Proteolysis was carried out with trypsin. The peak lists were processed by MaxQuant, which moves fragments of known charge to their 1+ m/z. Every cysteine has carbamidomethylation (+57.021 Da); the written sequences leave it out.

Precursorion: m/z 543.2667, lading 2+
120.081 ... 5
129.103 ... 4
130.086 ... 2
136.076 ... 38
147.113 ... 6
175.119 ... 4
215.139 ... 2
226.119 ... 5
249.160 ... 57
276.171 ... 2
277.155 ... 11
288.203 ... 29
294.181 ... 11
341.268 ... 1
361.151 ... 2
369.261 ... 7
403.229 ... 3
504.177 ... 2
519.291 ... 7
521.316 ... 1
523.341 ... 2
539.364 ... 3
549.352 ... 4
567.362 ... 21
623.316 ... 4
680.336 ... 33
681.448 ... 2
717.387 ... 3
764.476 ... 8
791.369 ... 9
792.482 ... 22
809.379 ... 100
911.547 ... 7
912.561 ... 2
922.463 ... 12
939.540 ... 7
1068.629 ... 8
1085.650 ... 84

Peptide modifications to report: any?
No, none to report.

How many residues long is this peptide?
It contains 9 residues.

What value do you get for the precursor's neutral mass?
1084.519 Da, which is the difference m/z − 1.00728 multiplied by 2.

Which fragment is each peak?
imm. Y 136.076, y1 175.119, a2 249.160, b2 277.155, y2 288.203, y3 403.229, y5 623.316, y6 680.336, y7-H2O 791.369, y7 809.379, y8 922.463

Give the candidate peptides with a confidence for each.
{"YIEGGYDLR": "almost certain"}

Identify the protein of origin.
Uncharacterized protein LOC113498285 (LOC113498285, A0A7E5W162, Trichoplusia ni), residues 374 to 382.

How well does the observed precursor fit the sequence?
Error in ppm: -0.1 (calculated m/z 543.2667).

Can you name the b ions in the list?
b2.